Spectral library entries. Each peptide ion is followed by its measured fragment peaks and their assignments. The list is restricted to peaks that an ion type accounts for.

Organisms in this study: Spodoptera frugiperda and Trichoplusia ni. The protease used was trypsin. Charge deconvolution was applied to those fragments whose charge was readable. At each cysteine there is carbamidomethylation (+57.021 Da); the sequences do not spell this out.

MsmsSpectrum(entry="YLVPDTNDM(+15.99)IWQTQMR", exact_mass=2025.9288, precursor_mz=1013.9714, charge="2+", mass_to_charge=[136.076,175.119,185.092,213.087,249.160,277.155,306.159,314.135,331.124,376.225,428.176,434.219,478.163,535.266,543.204,646.301,663.324,690.238,832.379,849.404,962.488,1045.525,1109.524,1160.553,1224.552,1274.595,1338.595,1375.644,1439.638,1490.675,1587.723,1633.704,1651.722,1686.797,1750.785], intensity=[12,5,2,9,45,56,5,6,2,3,2,8,1,18,10,3,23,4,4,54,20,20,14,11,8,12,8,13,12,9,100,14,83,9,6], ann=["Imm-Y","y1","internal PD-CO","internal PD","a2","b2","y2","internal PDT","internal DTN","b3","internal PDTN","y3","internal TNDM(+15.99)","y4","internal PDTND","y5-NH3","y5","internal PDTNDM(+15.99)","y6-NH3","y6","y7","y8-CH4SO","y8","y9-CH4SO","y9","y10-CH4SO","y10","y11-CH4SO","y11","y12-CH4SO","y13-CH4SO","y13-H2O","y13","y14-CH4SO","y14"])
Conf.: 0.99